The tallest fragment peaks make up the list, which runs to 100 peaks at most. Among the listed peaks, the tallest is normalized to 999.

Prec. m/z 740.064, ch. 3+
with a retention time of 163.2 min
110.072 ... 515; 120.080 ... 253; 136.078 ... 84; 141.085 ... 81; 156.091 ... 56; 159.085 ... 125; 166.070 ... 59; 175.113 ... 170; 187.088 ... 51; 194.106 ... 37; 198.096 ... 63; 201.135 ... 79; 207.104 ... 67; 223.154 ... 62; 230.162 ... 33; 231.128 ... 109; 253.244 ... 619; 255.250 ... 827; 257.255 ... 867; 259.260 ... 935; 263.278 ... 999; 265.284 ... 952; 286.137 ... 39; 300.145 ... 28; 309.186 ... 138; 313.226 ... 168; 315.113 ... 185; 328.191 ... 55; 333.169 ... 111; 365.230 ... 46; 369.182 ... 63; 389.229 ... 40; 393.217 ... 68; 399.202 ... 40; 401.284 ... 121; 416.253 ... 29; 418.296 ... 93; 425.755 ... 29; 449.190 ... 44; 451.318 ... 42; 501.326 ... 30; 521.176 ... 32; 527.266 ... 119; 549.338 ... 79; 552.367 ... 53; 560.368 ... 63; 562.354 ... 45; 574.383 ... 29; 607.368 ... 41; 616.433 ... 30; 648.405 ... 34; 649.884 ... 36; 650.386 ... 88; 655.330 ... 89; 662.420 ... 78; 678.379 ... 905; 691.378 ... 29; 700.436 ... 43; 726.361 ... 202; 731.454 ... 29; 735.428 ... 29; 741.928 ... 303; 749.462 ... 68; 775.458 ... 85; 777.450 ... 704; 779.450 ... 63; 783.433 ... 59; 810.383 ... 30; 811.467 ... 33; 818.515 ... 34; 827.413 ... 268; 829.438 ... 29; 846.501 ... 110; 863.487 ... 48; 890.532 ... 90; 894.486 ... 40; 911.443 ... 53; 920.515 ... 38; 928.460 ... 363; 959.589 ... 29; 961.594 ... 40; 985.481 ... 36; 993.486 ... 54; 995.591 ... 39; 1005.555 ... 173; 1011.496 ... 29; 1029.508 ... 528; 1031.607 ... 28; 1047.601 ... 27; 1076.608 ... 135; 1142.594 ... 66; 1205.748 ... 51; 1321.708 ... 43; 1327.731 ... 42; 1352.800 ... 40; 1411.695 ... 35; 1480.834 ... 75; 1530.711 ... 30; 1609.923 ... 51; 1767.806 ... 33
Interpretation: [+304.2071]-IMEVIDAITTTAQSHQR (99%)
Molecular formula: C88[13C]7H161N25[15N]2O31S; Intensity explained: 31%; Cleavages seen: 13 of 16; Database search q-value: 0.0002; Neutral mass: 2217.170 Da; Residues the ladder does not order: S14-R17
Peak annotations: {"y4": 527.266, "y5": 655.330, "y6": 726.361, "y7": 827.413, "y8": 928.460, "y9": 1029.508, "y10": 1142.594, "b1": 418.296, "b2": 549.338, "b3": 678.379, "b4": 777.450, "b5": 890.532, "b6": 1005.555, "b7": 1076.608, "y7-NH3": 810.383, "y8-NH3": 911.443, "y9-H2O": 1011.496, "a3": 650.386, "immonium H": 110.072}

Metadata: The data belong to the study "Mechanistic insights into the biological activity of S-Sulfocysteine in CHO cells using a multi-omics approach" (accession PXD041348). Taxonomy: Cricetulus griseus. Conditions of this sample: run type: fraction series; strain: CHO-K1 GS; material: cells; extract: tryptic peptides, high pH reversed-phase fraction; fraction: fraction 4. The protease here was trypsin. Data acquired on timsTOF Pro.